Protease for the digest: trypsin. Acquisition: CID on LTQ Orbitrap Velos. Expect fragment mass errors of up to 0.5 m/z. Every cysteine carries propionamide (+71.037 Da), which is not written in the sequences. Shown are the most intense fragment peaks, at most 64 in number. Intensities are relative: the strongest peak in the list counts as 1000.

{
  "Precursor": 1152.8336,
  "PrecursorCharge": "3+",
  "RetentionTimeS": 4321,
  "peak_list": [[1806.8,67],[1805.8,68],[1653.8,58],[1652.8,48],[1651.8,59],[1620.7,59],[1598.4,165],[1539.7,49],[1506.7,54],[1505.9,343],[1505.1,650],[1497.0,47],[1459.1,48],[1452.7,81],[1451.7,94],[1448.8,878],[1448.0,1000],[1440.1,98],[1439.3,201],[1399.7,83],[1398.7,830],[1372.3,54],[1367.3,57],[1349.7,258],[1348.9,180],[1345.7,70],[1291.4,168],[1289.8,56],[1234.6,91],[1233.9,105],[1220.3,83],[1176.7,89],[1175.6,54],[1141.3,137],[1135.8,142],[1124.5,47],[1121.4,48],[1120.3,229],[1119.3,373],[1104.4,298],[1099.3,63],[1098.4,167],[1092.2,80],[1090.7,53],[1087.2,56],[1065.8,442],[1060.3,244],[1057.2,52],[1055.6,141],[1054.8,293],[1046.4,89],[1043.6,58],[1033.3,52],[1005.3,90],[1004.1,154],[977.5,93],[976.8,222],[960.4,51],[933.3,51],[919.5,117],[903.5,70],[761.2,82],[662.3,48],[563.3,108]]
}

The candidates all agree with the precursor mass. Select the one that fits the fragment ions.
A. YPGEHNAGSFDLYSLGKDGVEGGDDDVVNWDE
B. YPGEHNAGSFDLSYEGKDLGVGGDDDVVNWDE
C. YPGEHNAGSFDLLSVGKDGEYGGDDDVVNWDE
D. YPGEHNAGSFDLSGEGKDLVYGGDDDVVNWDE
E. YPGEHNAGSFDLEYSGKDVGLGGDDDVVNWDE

A, which is YPGEHNAGSFDLYSLGKDGVEGGDDDVVNWDE. Matched ions (b and y): 26 for A, 16 for B, 15 for C, 16 for D and 15 for E.

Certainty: almost certain
Fragment matches: 563.3: y4, 662.3: y5, 761.2: y6 or b14-18^2, 903.5: y17^2, 960.4: y18^2, 976.8: b18^2, 1043.6: b10-17, 1054.8: b20^2, 1065.8: b30^3, 1119.3: b21^2, 1175.6: b11, 1233.9: b24^2, 1291.4: b25^2, 1348.9: b26^2, 1349.7: y12, 1448.0: b28^2, 1451.7: b13, 1452.7: b13 M+1, 1505.1: b29^2, 1620.7: y15, 1651.8: b15, 1652.8: b15 M+1, 1805.8: y17, 1806.8: y17 M+1